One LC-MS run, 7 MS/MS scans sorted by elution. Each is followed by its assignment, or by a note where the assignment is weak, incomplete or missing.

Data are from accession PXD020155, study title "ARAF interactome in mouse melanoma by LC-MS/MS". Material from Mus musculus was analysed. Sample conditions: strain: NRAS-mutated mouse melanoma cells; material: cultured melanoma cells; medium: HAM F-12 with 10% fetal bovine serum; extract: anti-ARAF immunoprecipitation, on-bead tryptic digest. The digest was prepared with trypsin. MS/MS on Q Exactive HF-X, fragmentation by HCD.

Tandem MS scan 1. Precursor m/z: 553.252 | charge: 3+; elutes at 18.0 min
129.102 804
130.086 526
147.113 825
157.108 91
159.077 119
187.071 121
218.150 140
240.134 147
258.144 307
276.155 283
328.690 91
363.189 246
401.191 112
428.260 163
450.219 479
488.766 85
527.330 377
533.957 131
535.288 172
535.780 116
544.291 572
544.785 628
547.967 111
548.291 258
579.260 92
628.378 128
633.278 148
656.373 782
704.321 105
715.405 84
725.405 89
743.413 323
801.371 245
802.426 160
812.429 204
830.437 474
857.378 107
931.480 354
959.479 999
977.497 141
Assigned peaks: 129.102 y1-H2O, 130.086 y1-NH3, 147.113 y1, 159.077 a2, 187.071 b2, 218.150 y2, 401.191 y8^2+, 633.278 y6, 704.321 y7, 801.371 y8, 857.378 b9
Rank 1: ADAGKDANNPAENGDAK - 0.90
Chemical formula: C65H104N22O29; Neutral mass: 1656.734 Da
Probably mixed in: RATVVESSEK (2+, m/z 553.30): 276.155 y2, 363.189 y3, 428.260 b4, 450.219 y4, 527.330 b5, 579.260 y5, 656.373 b6, 830.437 b8, 959.479 b9

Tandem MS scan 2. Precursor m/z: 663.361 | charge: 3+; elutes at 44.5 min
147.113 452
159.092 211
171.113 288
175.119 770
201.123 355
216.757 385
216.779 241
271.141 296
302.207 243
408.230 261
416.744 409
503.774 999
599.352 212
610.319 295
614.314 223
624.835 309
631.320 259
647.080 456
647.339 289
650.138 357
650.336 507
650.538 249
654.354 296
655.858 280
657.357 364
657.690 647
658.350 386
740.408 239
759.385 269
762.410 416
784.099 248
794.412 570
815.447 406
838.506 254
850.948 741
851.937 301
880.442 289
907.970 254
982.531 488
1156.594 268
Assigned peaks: 175.119 y1, 271.141 b3, 408.230 y6-NH3^2+, 416.744 y6^2+, 503.774 y8^2+, 624.835 y10^2+, 657.357 parent-H2O^3+, 657.690 parent-NH3^3+, 740.408 b7, 794.412 y13-NH3^2+, 815.447 y6-NH3, 850.948 b15^2+, 982.531 b9, 1156.594 b11
Rank 1: AAQLAREIESSPQYRLR - 0.90
Chemical formula: C85H142N28O27; Neutral mass: 1987.061 Da

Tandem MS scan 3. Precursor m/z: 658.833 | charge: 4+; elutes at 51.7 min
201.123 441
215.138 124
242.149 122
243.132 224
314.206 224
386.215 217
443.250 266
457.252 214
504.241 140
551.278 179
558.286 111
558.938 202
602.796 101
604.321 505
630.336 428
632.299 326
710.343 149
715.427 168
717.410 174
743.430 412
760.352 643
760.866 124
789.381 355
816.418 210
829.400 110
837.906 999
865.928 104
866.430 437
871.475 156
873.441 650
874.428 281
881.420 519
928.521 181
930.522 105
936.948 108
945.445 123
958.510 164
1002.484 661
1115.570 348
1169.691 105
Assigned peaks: 558.938 y15^3+, 602.796 y10^2+, 630.336 b6, 710.343 y12^2+, 715.427 a7, 743.430 b7, 760.866 y13^2+, 789.381 y14^2+, 829.400 y15-NH3^2+, 837.906 y15^2+, 871.475 b8, 881.420 y16^2+, 936.948 y17-NH3^2+, 945.445 y17^2+, 958.510 b9
Rank 1: TARPFGIQSPGTSQIEQSPMMGRR - 0.90
Chemical formula: C110H182N36O35S2; Neutral mass: 2631.303 Da
Probably mixed in: SLLEIQQEEAR (2+, m/z 658.35): 201.123 b2, 314.206 b3, 443.250 b4, 504.241 y4, 632.299 y5, 760.352 y6, 873.441 y7, 1002.484 y8, 1115.570 y9

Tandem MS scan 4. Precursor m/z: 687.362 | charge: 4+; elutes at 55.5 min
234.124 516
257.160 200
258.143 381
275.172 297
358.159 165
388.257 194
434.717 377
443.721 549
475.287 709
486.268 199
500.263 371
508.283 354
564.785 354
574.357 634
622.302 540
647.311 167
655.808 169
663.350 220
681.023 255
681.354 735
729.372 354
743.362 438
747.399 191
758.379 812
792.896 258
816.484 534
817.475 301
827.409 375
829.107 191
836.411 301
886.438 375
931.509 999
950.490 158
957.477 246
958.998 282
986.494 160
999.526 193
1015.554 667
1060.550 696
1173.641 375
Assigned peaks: 234.124 a2, 257.160 y4-H2O^2+, 508.283 y9^2+, 829.107 y23^3+, 1015.554 y9
Rank 1: NFPVGQRVLVDSSFGQPTTQGEVRK - 0.60
Neutral mass: 2745.419 Da
Probably mixed in: AAEDRSKQLEDELVSLQK (3+, m/z 687.03): 275.172 y2, 388.257 y3, 475.287 y4, 574.357 y5, 758.379 b7, 816.484 y7, 886.438 b8, 931.509 y8, 999.526 b9, 1060.550 y9, 1173.641 y10

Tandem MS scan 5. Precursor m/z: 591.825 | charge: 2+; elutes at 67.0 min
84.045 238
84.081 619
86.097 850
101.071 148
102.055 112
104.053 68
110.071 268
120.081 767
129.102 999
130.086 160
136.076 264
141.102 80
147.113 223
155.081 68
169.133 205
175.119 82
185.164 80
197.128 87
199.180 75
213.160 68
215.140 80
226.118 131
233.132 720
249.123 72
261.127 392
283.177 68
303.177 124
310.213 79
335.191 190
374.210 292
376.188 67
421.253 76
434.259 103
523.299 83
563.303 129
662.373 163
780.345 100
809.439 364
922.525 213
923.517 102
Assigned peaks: 84.045 E-H2O immonium, 84.081 K-NH3 immonium, 86.097 L/I immonium, 102.055 E immonium, 104.053 M immonium, 120.081 F immonium, 129.102 y1-H2O, 130.086 y1-NH3, 147.113 y1, 197.128 b2-CH4SO, 233.132 a2, 261.127 b2, 310.213 b3-CH4SO, 335.191 y3, 374.210 b3, 376.188 internal-FVE, 434.259 y4, 563.303 y5, 662.373 y6, 809.439 y7, 922.525 y8
Rank 1: M(ox)LLFVEVTSK - 0.99
Chemical formula: C54H91N11O16S; Neutral mass: 1181.635 Da

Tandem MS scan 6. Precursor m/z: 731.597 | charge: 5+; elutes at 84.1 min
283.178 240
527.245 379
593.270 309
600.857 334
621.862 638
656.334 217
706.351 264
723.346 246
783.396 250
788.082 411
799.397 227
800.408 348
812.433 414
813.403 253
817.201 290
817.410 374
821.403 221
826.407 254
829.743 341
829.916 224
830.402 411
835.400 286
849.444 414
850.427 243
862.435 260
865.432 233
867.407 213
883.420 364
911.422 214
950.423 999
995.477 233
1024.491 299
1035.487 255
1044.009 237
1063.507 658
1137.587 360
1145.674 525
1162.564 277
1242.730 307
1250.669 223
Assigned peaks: 593.270 b5, 621.862 y11^2+, 706.351 b6, 835.400 b7, 950.423 b8, 1063.507 b9, 1145.674 y10, 1162.564 b10, 1242.730 y11
Rank 1: YRGSEIEDLVLLDEEARPVNLPPALKHPQELL - 0.90
Chemical formula: C164H265N43O51; Neutral mass: 3652.949 Da

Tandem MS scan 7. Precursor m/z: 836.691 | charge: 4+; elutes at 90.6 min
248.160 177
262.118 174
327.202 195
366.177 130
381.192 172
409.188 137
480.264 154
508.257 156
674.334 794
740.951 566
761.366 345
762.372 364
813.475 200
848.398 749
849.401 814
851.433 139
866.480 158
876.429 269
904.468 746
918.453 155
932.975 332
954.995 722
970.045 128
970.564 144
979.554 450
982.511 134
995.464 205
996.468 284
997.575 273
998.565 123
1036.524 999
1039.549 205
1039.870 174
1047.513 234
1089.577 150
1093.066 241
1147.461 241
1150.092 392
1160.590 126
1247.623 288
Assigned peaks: 248.160 y2, 866.480 b8-H2O, 876.429 y15^2+, 918.453 y8, 932.975 y16^2+, 979.554 b9-H2O, 982.511 y17^2+, 997.575 b9, 1047.513 y9, 1160.590 y10, 1247.623 y11
Rank 1: EVATDVRLLPQGTVIFEDISIEHFEGTVTK - 0.90
Chemical formula: C150H239N37O49; Neutral mass: 3342.735 Da